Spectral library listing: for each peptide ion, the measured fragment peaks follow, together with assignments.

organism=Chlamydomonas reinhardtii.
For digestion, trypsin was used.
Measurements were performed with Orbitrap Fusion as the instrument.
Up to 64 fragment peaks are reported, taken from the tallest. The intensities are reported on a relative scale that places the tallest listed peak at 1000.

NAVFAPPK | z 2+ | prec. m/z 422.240
113.07 | 21
115.09 | 42
120.08 | 88 "Imm-F"
129.10 | 63 "y1-H2O"
130.09 | 29 "y1-NH3"
136.08 | 111
141.07 | 104
141.10 | 24 "internal-AP-CO"
143.08 | 24
143.12 | 41
147.11 | 81 "y1"
158.09 | 413 "a2"
169.10 | 21 "internal-AP"
173.13 | 27
175.12 | 80
186.09 | 164 "b2"
213.12 | 29
219.11 | 39 "internal-FA"
219.15 | 28
223.11 | 81
226.12 | 59
226.15 | 24 "y2-H2O"
230.08 | 110
230.13 | 18
240.13 | 42
244.17 | 189 "y2"
247.11 | 58
251.10 | 75
267.14 | 23 "b3-H2O"
268.13 | 32 "b3-NH3"
280.67 | 18
285.16 | 133 "b3"
294.18 | 59
309.16 | 21
311.17 | 26
316.17 | 17 "internal-FAP"
318.18 | 19 "internal-AVF"
323.21 | 48 "y3-H2O"
328.17 | 34
336.10 | 20
341.22 | 1000 "y3"
365.22 | 38 "y7 2+"
370.21 | 26
387.20 | 62
390.69 | 21
399.20 | 23
404.23 | 21
405.21 | 40
412.26 | 161 "y4"
531.94 | 20
534.27 | 160
559.32 | 246 "y5"
616.34 | 27
616.99 | 19
617.30 | 39
643.39 | 24
658.39 | 181 "y6"
681.30 | 37
700.32 | 52
729.43 | 25 "y7"
739.41 | 118
753.02 | 19
771.35 | 27
817.97 | 18
Confidence: high, 99%

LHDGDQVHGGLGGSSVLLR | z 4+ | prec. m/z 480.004
110.07 | 116 "Imm-H"
136.08 | 102
143.12 | 108
152.06 | 202
159.09 | 117
159.11 | 127
170.06 | 111
171.11 | 106
175.12 | 341 "y1"
201.12 | 103
207.11 | 117
223.06 | 404
223.16 | 129 "a2"
234.12 | 115
251.15 | 283 "b2"
281.05 | 173
288.20 | 502 "y2"
297.08 | 156
299.06 | 181
306.16 | 253
329.65 | 102
334.15 | 166
347.06 | 106
355.07 | 116
381.86 | 102
401.29 | 1000 "y3"
471.25 | 125
471.27 | 132
482.59 | 101
484.90 | 122
500.35 | 239 "y4"
505.77 | 111
506.27 | 209
508.73 | 304 "b10 2+"
554.33 | 275
562.33 | 106
593.78 | 191 "b12 2+"
616.98 | 115
622.29 | 106 "b13 2+"
622.80 | 122 "b13 2+ iso1"
625.37 | 264
657.31 | 109
665.81 | 121 "b14 2+"
671.71 | 108
691.31 | 121
691.82 | 149
700.32 | 442 "b15-H2O 2+"
755.41 | 106
772.43 | 123
902.41 | 118 "b8"
941.86 | 103
1023.01 | 138
1343.92 | 120
1349.61 | 110
1378.83 | 107
1438.77 | 108
1495.22 | 108
1509.92 | 115
1671.64 | 102
1698.67 | 110
1760.08 | 105
1837.85 | 103
1842.95 | 102
1892.80 | 108
Confidence: high, 99%

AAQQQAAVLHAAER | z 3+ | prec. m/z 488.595
101.07 | 579 "Imm-Q"
110.07 | 557 "Imm-H"
115.09 | 663 "a2"
117.07 | 127
120.08 | 159
127.09 | 102
128.08 | 113
129.07 | 261
129.10 | 1000
130.09 | 312
131.17 | 79
136.08 | 159
140.08 | 100
143.08 | 585 "b2"
147.11 | 499
158.09 | 118 "y1-NH3"
169.10 | 121
175.12 | 676 "y1"
183.11 | 498
187.14 | 155
197.13 | 118
199.18 | 385
200.10 | 126 "internal-AQ"
200.14 | 116
201.12 | 162
211.11 | 106
212.10 | 93
215.14 | 91
226.12 | 91
227.18 | 96
229.12 | 97
240.10 | 176
242.15 | 101 "internal-AAV"
245.08 | 90
257.12 | 96 "internal-QQ"
260.20 | 145
261.16 | 108
292.15 | 128 "y5 2+"
371.20 | 100
375.20 | 95 "y3"
399.21 | 92
419.00 | 126
433.75 | 100 "y8 2+"
435.24 | 164
439.19 | 130
446.24 | 430 "y4"
458.30 | 339
469.26 | 131 "y9 2+"
471.27 | 150
490.26 | 684
524.29 | 142 "y10-H2O 2+"
524.78 | 377 "y10-NH3 2+"
557.36 | 112
583.29 | 692 "y5"
588.32 | 332 "y11-H2O 2+"
696.38 | 524 "y6"
699.45 | 88
702.38 | 95
795.44 | 163 "y7"
866.47 | 162 "y8"
937.51 | 124 "y9"
Confidence: high, 99%